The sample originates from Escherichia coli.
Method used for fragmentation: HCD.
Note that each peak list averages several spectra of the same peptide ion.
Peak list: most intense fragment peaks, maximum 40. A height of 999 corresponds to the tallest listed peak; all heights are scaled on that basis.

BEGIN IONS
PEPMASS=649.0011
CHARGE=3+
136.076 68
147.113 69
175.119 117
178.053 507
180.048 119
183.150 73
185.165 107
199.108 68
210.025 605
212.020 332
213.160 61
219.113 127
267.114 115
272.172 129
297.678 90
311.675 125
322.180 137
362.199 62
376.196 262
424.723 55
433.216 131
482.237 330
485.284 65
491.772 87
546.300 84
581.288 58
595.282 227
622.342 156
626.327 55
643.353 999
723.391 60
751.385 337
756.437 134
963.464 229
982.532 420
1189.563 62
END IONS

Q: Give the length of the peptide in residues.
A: It has 17 residues.

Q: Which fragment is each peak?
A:
y1	175.119
y3	376.196
y4	433.216
y5	546.300
y6	643.353
y6^2	322.180
y7	756.437
y9	982.532
y9^2	491.772
b4	485.284
b5	622.342
b5^2	311.675
b6	751.385
b7^2	424.723
b8	963.464
b8^2	482.237
b10	1189.563
b10^2	595.282
y6-NH3	626.327
a6	723.391
int HE	267.114

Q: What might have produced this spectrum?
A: NRITHEPDPEIPLGSNR
Reliability: 0.99

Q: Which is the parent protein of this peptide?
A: Inner membrane protein YagU (yagU, P0AAA1), residues 188 to 204.

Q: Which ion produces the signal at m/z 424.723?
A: What appears at m/z 424.723 is b7^2, namely the first 7 residues (NRITHEP), charge 2+.